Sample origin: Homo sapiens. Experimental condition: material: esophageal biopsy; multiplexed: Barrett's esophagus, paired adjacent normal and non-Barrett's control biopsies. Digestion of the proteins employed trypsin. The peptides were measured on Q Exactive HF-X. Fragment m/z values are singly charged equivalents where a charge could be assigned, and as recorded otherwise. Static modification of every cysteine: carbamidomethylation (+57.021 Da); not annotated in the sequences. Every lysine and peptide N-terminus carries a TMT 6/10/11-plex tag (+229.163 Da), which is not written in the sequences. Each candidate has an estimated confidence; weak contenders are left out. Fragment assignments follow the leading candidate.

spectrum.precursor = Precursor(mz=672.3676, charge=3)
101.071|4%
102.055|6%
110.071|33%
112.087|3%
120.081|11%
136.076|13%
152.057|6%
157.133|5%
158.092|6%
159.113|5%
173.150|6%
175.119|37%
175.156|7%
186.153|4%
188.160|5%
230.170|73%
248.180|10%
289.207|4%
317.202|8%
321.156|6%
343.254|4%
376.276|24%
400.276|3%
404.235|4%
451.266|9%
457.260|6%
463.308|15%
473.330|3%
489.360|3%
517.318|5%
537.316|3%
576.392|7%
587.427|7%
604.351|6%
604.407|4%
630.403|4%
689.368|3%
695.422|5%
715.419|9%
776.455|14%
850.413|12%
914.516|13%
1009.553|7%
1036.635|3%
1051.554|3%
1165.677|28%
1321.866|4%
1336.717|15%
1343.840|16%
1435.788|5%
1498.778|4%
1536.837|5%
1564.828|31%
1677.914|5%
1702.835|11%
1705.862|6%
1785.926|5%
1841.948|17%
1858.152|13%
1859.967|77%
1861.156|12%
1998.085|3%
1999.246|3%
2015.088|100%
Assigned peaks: 175.119 (y1 +R), 451.266 (y3 +LY), 1036.635 (y6 +KVE), 1165.677 (y7 +E), 1498.778 (y10 +SMD), 317.202 (b1 +S), 404.235 (b2 +S), 517.318 (b3 +L), 604.351 (b4 +S), 850.413 (b6 +MD), 1336.717 (b8 +EK), 1435.788 (b9 +V), 1564.828 (b10 +E), 1677.914 (b11 +L), 158.092 (y1-NH3), 321.156 (y2-NH3), 289.207 (a1), 1536.837 (a10), 2015.088 (precursor), 715.419 (int EKVE), 102.055 (imm E), 112.087 (imm R-NH3), 136.076 (imm Y), 230.170 (cleaved tag)
Interpretation: SSLSMDEKVELYR (confidence 0.99)
Elemental formula: C82[13C]8H149N19[15N]2O28S; Calculated mass: 2014.0811 Da; Matched intensity: 50%; Backbone bonds with an ion: 11 of 12; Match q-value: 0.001; From protein: Cytochrome c oxidase subunit 4 isoform 1, mitochondrial (COX4I1, P13073); Residues: 71-83; Taxon: Homo sapiens; Specificity: one end was not made by the enzyme; Residues whose order the peaks leave open: M5-D6